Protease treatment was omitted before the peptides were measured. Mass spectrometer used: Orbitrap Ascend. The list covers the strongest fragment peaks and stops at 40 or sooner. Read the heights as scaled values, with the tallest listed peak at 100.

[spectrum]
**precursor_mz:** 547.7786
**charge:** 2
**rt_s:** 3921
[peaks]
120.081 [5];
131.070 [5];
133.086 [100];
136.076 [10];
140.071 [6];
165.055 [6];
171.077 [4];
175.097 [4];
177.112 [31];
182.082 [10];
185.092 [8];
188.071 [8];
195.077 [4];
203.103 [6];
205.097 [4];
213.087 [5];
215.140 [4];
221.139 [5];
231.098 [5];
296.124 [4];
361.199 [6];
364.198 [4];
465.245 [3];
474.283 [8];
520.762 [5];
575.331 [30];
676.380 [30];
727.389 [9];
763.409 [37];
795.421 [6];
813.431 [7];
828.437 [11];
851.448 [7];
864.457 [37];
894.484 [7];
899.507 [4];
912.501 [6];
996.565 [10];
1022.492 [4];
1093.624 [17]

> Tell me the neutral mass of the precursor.
The value is 1093.543 Da, the product of (m/z − 1.00728) and 2.

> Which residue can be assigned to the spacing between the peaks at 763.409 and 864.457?
The interval measures 101.048 and matches threonine (T), residue mass 101.048.

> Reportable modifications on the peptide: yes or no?
No modifications to list.

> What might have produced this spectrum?
#1 ETTSTTLRW | 0.99

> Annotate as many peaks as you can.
[(203.103, "a2"), (205.097, "y1"), (213.087, "b2-H2O"), (231.098, "b2"), (361.199, "y2"), (474.283, "y3"), (575.331, "y4"), (676.380, "y5"), (763.409, "y6"), (864.457, "y7")]